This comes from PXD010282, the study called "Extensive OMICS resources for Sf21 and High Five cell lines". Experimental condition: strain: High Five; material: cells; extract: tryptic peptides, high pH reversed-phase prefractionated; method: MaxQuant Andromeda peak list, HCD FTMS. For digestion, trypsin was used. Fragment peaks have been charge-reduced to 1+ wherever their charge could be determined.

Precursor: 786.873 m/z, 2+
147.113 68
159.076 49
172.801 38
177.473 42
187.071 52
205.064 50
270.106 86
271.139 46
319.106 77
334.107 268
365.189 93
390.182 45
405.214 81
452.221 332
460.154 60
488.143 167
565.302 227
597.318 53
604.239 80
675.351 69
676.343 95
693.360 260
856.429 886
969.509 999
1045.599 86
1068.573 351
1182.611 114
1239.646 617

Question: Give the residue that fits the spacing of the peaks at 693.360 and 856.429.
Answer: The gap equals 163.069 and corresponds to tyrosine (Y), which has a residue mass of 163.063.

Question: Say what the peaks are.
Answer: y1+ at 147.113; a2+ at 159.076; b2+ at 187.071; int M[Oxidation]G at 205.064; b3-CH4SO+ at 270.106; int GNV at 271.139; int M[Oxidation]GN at 319.106; b3+ at 334.107; y3+ at 365.189; int LYQ at 405.214; y4+ at 452.221; b5-NH3+ at 488.143; y5+ at 565.302; b6+ at 604.239; y6-H2O+ at 675.351; y6+ at 693.360; y7+ at 856.429; y8+ at 969.509; y9+ at 1068.573; y10+ at 1182.611; y11+ at 1239.646

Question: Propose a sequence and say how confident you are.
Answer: DAM[Oxidation]GNVLYQLSSMK - very high